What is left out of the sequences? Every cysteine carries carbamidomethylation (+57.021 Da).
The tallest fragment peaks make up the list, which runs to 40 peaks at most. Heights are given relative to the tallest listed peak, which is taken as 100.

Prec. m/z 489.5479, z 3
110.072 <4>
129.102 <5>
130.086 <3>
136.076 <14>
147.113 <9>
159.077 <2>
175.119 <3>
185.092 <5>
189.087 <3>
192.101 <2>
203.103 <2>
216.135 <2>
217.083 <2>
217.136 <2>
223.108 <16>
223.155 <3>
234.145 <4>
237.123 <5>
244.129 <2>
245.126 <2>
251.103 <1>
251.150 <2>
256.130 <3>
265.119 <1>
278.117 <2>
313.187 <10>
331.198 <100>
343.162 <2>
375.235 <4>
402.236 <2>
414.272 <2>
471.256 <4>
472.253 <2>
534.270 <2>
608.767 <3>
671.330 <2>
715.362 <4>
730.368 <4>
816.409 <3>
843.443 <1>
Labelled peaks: y(1) 147.11 | y(4) 534.27 | y(5) 671.33 | y(10)++ 608.77 | b(2) 251.10 | y(1)-H2O 129.10 | y(1)-NH3 130.09 | a(2) 223.11 | H immonium 110.07 | Y immonium 136.08
Putative peptide: SYSEDDVHNCIK (confidence 90%)
Modified residues: only the fixed ones; Theoretical neutral mass: 1465.6144 Da; Precursor mass error: +5.1 ppm; Intensity explained: 24%; Measured neutral mass: 1465.622 Da; Order taken from the database: S1-Y2, S3-V7, N9-I11

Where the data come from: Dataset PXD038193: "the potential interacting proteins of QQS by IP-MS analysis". The sample originates from Arabidopsis thaliana. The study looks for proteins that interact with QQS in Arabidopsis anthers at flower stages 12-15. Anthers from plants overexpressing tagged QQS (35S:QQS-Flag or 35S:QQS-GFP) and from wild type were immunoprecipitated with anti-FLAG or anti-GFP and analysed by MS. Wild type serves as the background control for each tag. Sample conditions: material: anthers; time: flower stage 12-15; genotype: wild type; extract: anti-FLAG immunoprecipitation. The proteins had been digested by trypsin. Tandem mass spectra were obtained on LTQ by means of HCD fragmentation.